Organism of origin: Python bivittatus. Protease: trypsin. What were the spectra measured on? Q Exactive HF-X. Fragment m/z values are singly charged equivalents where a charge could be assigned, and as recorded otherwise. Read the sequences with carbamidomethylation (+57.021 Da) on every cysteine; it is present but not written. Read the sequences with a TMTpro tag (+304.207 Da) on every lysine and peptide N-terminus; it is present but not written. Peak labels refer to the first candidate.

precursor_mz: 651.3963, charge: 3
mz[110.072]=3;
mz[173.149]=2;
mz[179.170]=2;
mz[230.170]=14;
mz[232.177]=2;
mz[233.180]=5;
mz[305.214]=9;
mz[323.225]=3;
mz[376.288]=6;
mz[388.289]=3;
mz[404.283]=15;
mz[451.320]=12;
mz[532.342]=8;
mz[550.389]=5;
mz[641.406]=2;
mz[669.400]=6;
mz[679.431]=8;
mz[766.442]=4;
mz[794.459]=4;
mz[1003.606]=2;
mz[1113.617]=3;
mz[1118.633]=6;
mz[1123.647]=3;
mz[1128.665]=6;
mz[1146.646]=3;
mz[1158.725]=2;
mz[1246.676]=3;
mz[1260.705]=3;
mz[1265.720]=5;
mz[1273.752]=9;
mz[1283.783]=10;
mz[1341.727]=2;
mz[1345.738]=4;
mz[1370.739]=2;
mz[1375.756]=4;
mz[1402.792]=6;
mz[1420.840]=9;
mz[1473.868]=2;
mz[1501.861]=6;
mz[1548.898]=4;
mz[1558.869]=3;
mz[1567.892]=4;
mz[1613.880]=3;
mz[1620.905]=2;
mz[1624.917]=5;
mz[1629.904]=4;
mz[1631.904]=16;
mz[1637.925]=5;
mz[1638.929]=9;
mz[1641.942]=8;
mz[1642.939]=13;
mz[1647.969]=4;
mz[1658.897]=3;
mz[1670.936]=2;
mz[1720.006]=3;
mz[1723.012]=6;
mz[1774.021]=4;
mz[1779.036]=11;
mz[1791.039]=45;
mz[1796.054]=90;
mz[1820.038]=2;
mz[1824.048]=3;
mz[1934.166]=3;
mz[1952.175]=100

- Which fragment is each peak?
  - y1+ +K, 451.320
- y2+ +V, 550.389
- y3+ +E, 679.431
- y4+ +D, 794.459
- y6+ +GK, 1283.783
- y7+ +H, 1420.840
- y8+ +Q, 1548.898
- b1+ +V, 404.283
- b2+ +Q, 532.342
- b3+ +H, 669.400
- b5+ +GK, 1158.725
- b6+ +D, 1273.752
- b7+ +E, 1402.792
- b8+ +V, 1501.861
- y8-NH3++, 766.442
- a1+, 376.288
- a3+, 641.406
- a8+, 1473.868
- prec+, 1952.175
- imm. H, 110.072
- whole tag, 305.214

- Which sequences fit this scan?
  1. VQHGKDEVK | high

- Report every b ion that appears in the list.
  b1, b2, b3, b5, b6, b7 and b8.

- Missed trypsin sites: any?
  Missed after K5; count 1.

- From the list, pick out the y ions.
  y1, y2, y3, y4, y6, y7 and y8.

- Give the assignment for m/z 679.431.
  Assignment for m/z 679.431: y3+, i.e. the last 3 residues (EVK), charge 1+.